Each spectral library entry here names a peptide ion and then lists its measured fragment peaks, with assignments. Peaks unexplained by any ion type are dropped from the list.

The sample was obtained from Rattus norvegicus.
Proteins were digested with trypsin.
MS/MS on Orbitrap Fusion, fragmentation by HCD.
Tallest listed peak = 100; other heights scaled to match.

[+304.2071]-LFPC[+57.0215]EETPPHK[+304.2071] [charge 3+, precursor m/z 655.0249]
120.08 3 imm(F)
195.11 4 int PP
207.12 3 int PH-28
230.10 7 int PC[+57.0215]-28
235.12 14 int PH
258.09 17 int PC[+57.0215]
290.08 4 int C[+57.0215]E
294.69 44 y2(2+)
305.21 23 cleaved tag
332.17 3 int PPH
343.22 18 y3(2+)
387.13 13 int PC[+57.0215]E
390.30 21 a1
391.75 24 y4(2+)
418.30 77 b1
419.12 3 int C[+57.0215]EE
451.32 80 y1
516.18 8 int PC[+57.0215]EE
537.37 15 a2
565.37 100 b2
570.37 4 y2-18
588.38 38 y2
685.43 32 y3
782.48 15 y4
794.45 3 a4
822.45 8 b4
951.49 7 b5
1080.53 7 b6
1181.58 3 b7
Estimated confidence: 99%

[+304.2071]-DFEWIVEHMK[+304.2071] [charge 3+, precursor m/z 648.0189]
120.08 5 imm(F)
159.09 63 imm(W)
229.12 2 int VE
239.11 2 int EH-28
241.11 3 int HM-28
249.10 16 int EH-18
267.11 9 int EH
269.11 10 int HM
272.18 2 int WI-28
277.12 4 int FE
300.17 3 int WI
305.21 13 cleaved tag
348.17 3 int VEH-18
360.21 11 y3(2+)
366.18 5 int VEH
398.15 3 int EHM
420.24 26 b1
429.21 2 int EWI
451.32 69 y1
463.20 3 int FEW
539.32 3 a2
567.31 15 b2
582.36 59 y2
668.36 12 a3
696.35 100 b3
719.42 26 y3
830.45 8 y4-18
848.46 8 y4
854.44 19 a4
882.43 69 b4
947.53 8 y5
967.52 4 a5
995.52 22 b5
1060.62 2 y6
1094.59 9 b6
1223.63 8 b7
Estimated confidence: 99%

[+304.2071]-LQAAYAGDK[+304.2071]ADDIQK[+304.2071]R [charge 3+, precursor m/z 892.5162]
175.12 86 y1
305.21 100 cleaved tag
390.30 29 a1
418.30 56 b1
424.79 18 y4(2+)
482.30 19 y5(2+)
546.36 33 b2
617.40 34 b3
688.43 22 b4
791.48 23 y8(2+)
848.56 52 y4
851.49 12 b5
922.53 10 b6
963.59 36 y5
1094.58 10 b8
Estimated confidence: 99%

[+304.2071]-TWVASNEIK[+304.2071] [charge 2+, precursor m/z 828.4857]
305.21 50 cleaved tag
378.27 15 a1
402.16 5 int ASNE
406.26 81 b1
451.32 100 y1
564.35 25 a2
564.40 30 y2
574.33 17 b2-18
592.34 54 b2
663.42 16 a3
673.40 4 b3-18
675.44 7 y3-18
691.41 63 b3
693.45 13 y3
762.45 32 b4
807.49 12 y4
831.47 3 b5-18
849.48 9 b5
876.51 4 y5-18
894.52 18 y5
935.53 4 a6
963.52 11 b6
965.56 22 y6
1064.63 5 y7
1092.57 26 b7
1205.65 9 b8
1250.71 5 y8
Estimated confidence: 99%

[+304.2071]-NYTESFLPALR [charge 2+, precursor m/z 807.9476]
120.08 43 imm(F)
136.08 15 imm(Y)
158.09 22 y1-17
175.12 100 y1
271.18 15 y2-17
282.18 28 int LPA
305.21 42 cleaved tag
391.26 13 a1
419.26 57 b1
439.27 45 y4-17
456.29 60 y4
554.33 17 a2
569.38 16 y5
582.32 20 b2
683.37 14 b3
803.48 50 y7
812.41 13 b4
881.43 18 b5-18
899.44 21 b5
1046.51 11 b6
Estimated confidence: 99%